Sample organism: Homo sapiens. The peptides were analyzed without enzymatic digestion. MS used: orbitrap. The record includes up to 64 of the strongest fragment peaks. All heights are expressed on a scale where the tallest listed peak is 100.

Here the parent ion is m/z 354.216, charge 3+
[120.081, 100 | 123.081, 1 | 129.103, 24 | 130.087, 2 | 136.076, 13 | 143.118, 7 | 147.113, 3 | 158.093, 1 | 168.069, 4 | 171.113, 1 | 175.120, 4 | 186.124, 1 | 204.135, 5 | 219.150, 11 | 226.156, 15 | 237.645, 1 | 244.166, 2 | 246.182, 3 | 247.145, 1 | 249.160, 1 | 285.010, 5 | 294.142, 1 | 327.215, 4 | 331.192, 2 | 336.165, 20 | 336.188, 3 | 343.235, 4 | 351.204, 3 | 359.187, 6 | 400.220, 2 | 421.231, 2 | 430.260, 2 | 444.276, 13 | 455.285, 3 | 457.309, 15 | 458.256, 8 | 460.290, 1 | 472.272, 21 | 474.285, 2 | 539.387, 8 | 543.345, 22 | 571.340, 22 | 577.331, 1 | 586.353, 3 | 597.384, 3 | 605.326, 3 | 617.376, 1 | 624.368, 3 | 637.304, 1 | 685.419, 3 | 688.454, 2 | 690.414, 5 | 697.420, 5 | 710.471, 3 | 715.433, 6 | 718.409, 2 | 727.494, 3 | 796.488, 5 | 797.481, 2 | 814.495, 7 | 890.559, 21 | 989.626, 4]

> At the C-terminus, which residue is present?
V, that is, valine.

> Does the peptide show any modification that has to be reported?
No, none.

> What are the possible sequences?
FVARMIPKV
How sure: almost certain

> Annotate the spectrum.
246.18 y(2)
343.24 y(3)
814.50 y(7)
247.15 b(2)
474.29 b(4)
237.65 b(4)++
605.33 b(5)
718.41 b(6)
797.48 y(7)-NH3
219.15 a(2)
577.33 a(5)
690.41 a(6)
327.22 VAR internal
359.19 ARM internal
458.26 VARM internal
472.27 ARMI internal
120.08 immonium F

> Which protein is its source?
Multifunctional methyltransferase subunit TRM112-like protein (TRMT112, Q9UI30), residues 41 to 49.

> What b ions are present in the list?
b2, b4, b5 and b6.

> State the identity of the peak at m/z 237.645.
Ion: b(4)++. m/z: 237.645. Corresponds to the first 4 residues (FVAR), charge 2+.